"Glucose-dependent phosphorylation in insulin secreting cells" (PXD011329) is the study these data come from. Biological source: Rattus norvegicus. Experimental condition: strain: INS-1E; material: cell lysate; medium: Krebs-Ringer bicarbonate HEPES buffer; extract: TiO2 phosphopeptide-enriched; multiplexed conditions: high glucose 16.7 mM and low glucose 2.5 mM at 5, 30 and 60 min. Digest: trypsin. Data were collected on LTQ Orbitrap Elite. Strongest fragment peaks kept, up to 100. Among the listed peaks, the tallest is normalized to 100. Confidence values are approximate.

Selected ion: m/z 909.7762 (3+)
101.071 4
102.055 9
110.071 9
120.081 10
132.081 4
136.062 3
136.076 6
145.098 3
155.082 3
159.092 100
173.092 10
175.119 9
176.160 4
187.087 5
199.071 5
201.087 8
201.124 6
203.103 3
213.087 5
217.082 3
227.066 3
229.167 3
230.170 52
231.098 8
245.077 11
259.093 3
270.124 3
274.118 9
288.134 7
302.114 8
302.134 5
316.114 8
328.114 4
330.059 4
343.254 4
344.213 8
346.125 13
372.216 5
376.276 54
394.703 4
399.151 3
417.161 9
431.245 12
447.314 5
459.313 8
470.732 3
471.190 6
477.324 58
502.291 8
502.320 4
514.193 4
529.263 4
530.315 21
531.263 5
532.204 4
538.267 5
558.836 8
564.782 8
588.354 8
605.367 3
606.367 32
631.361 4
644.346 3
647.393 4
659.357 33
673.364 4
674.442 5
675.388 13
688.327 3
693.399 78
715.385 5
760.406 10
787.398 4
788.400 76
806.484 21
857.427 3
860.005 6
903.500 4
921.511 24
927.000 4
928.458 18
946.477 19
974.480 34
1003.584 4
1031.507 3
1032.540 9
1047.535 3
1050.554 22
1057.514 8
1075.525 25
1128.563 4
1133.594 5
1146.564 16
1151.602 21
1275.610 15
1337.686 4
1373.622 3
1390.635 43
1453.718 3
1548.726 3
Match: (+229.16)-NSVEEWTAEDWTEDLSETK(+229.16), 0.99
Elemental formula: C113[13C]8H181N25[15N]2O44
Matched intensity: 81%
Cleavages seen: 18 of 18
Protein match: Ubiquitin-associated protein 2 (Ubap2, A0A0G2JYI7)
Protein positions: 271-289
Taxon: Rattus norvegicus
Precursor neutral mass: 2726.307 Da
Marked peaks: 102.055: imm E, 145.098: internal-TA-CO, 155.082: internal-TA-H2O, 159.092: imm W, 173.092: internal-TA, 199.071: internal-SE-H2O, 201.087: internal-AE, 201.124: internal-LS, 203.103: internal-TE-CO, 213.087: internal-TE-H2O, 217.082: internal-SE, 227.066: internal-ED-H2O, 230.170: cleaved tag, 231.098: internal-TE, 245.077: internal-ED, 259.093: internal-EE, 270.124: internal-WT-H2O, 274.118: internal-DW-CO, 288.134: internal-WT, 302.114: internal-DW, 302.134: internal-TAE, 316.114: internal-AED, 328.114: internal-TED-H2O, 344.213: b1, 346.125: internal-TED, 376.276: y1, 417.161: internal-TAED, 431.245: b2, 459.313: y2-H2O, 477.324: y2, 502.320: a3, 530.315: b3, 532.204: internal-EDWT, 588.354: y3-H2O, 606.367: y3, 631.361: a4, 659.357: b4, 675.388: y4-H2O, 693.399: y4, 760.406: a5, 788.400: b5, 806.484: y5, 903.500: y6-H2O, 921.511: y6, 974.480: b6, 1032.540: y7-H2O, 1047.535: a7, 1050.554: y7, 1057.514: b7-H2O, 1075.525: b7, 1128.563: b8-H2O, 1133.594: y8-H2O, 1146.564: b8, 1151.602: y8, 1275.610: b9, 1337.686: y9, 1390.635: b10